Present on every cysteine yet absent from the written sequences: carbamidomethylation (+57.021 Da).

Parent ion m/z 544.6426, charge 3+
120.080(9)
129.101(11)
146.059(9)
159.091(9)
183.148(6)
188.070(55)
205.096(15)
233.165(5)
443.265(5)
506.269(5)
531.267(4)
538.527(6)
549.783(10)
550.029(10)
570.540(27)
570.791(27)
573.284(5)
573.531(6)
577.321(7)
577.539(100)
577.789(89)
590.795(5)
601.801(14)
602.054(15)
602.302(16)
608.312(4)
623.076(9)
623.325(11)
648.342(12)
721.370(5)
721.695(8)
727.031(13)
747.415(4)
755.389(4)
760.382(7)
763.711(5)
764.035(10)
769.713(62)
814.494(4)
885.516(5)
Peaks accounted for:
y4	506.269
y6	648.342
y7	747.415
b7	814.494
b8	885.516
b8++	443.265
Imm-F	120.080
Putative IDs:
- KFKAPLEAVAAKMEV: probable, 90%
Modified residues: none | Chemical formula: C75H126N18O20S | Mass error: -3.5 ppm | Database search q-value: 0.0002 | Source protein: Secretoglobin family 1D member 1 (SCGB1D1, O95968) | Order not fixed by the main ion series: K1-E7, K12-V15

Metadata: The sample material stems from Homo sapiens. Endogenous (native) tear fluid peptides were profiled to characterise circulating O-glycopeptides and how O-glycan proximity affects proteolytic cleavage. Tear fluid from two individual donors and one pooled sample was analysed label-free without enzymatic digestion. Sample conditions: material: tear fluid; extract: endogenous peptides (10 kDa filtrate). Undigested sample; no protease applied. Fragmentation by HCD; spectra measured on Orbitrap Eclipse.